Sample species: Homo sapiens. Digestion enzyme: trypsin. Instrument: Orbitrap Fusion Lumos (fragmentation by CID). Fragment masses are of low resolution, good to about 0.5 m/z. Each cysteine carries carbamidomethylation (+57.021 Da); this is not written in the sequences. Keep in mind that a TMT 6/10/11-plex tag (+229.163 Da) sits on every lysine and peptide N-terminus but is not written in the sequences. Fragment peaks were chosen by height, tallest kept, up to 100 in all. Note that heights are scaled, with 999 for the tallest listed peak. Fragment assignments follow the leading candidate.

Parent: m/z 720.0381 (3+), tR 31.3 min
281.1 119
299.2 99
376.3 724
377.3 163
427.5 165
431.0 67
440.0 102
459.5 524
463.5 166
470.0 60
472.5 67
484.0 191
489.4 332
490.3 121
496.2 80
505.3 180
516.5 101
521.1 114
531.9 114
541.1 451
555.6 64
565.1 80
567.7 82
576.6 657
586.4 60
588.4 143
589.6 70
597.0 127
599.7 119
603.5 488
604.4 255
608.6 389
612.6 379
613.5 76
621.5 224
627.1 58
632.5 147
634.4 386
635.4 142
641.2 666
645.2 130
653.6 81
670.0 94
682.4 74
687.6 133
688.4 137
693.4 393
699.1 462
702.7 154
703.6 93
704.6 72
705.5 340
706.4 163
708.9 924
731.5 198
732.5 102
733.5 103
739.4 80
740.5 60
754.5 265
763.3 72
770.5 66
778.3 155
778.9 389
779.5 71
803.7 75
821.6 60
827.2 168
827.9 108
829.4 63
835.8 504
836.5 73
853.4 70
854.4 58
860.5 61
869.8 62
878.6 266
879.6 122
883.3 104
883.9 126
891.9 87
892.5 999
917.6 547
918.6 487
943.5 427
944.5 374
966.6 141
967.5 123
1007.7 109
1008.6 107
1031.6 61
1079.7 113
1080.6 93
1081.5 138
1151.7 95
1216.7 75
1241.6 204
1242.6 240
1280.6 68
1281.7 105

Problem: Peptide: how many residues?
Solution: 14 residues long.

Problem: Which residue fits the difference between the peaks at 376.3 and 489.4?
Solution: Gap of 113.1 observed, consistent with residue mass 113.1 for leucine or isoleucine (L/I).

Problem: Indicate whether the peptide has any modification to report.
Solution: Yes, list oxidation on M10.

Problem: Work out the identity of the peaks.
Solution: 376.3 is y1; 489.4 is y2; 603.5 is y3; 731.5 is y4; 878.6 is y5; 440.0 is y5++; 1007.7 is y6; 597.0 is y8++; 653.6 is y9++; 496.2 is b2; 739.4 is b4; 853.4 is b5; 427.5 is b5++; 966.6 is b6; 484.0 is b6++; 541.1 is b7++; 1151.7 is b8; 576.6 is b8++; 1280.6 is b9; 641.2 is b9++; 778.3 is b11++; 835.8 is b12++; 472.5 is y2-NH3; 586.4 is y3-NH3; 860.5 is y5-H2O; 836.5 is b5-NH3; 705.5 is b10-H2O++; 377.3 is y1 isotope; 490.3 is y2 isotope; 604.4 is y3 isotope; 732.5 is y4 isotope; 879.6 is y5 isotope

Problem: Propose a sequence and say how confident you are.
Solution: EHNENLNAEM(+15.99)QNLK
Assignment confidence: confident